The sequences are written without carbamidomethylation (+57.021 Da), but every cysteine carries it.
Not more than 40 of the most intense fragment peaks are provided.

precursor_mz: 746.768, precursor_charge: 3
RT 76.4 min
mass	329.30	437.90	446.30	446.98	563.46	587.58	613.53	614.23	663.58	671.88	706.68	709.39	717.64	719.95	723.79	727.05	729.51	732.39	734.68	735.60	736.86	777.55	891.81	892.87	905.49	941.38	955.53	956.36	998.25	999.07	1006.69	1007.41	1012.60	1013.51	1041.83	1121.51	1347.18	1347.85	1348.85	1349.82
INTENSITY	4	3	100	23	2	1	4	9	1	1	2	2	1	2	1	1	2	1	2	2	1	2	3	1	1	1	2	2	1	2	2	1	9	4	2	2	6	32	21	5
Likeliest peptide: IIMATNR(+6.02)PDTLDPALLR(+6.02)PGR(+6.02) [80%]
Observed mass: 2237.282 Da
Matched peaks: 446.30 is y12 3+; 891.81 is y8; 892.87 is y8 13C; 1347.85 is b12; 1348.85 is b12 13C

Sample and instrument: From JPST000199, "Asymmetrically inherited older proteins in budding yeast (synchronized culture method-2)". The sample was prepared from Saccharomyces cerevisiae. Sample details: run type: fraction series; material: daughter cells; time: one synchronized cell cycle from virgin G1 cells; fraction: 23. enzyme=trypsin. Instrument | LTQ Orbitrap. Low-resolution MS/MS; allow 0.5 m/z on fragment masses.